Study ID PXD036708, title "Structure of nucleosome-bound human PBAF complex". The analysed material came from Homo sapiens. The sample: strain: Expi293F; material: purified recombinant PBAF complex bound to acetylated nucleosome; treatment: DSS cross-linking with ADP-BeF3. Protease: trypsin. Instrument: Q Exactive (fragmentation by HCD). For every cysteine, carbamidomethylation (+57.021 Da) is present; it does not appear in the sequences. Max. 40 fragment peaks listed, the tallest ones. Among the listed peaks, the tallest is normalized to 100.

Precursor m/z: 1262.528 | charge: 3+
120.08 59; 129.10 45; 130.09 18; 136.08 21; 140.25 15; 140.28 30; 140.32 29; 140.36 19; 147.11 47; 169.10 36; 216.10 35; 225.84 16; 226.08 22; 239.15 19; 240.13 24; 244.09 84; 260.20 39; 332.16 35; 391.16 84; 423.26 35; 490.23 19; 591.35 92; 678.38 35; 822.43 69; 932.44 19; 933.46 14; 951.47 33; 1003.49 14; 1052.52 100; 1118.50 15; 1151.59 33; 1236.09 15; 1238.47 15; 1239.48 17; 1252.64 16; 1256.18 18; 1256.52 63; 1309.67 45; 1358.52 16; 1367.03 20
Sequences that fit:
  NEFVQKGEADDEDDDEDGQDN[Ammonia-loss]QGTVTEGSSPAYLK (prob. 20%)
  NEFVQKGEADDEDDDEDGQ[Ammonia-loss]DNQGTVTEGSSPAYLK (prob. 10%)
  NEFVQKGEADDEDDDEDGQDNQ[Ammonia-loss]GTVTEGSSPAYLK (prob. 5%)
  something else (prob. 65%)
Positional isomers that this scan does not fully resolve.
Peak identities for the leading candidate:
y10: 1052.52
y5: 591.35
b3: 391.16
b2: 244.09
y8: 822.43
precursor-H2O³⁺: 1256.52
imm F: 120.08
y1: 147.11
y1-H2O: 129.10
y13: 1309.67
y2: 260.20
PA internal: 169.10
y3: 423.26
a2: 216.10
PAY internal: 332.16
y6: 678.38
y11: 1151.59
y9: 951.47
b2-H2O: 226.08
imm Y: 136.08
b4: 490.23
b8: 932.44
y1-NH3: 130.09
b25-H2O²⁺: 1358.52
y12: 1252.64
b10: 1118.50
y9-H2O: 933.46
b9: 1003.49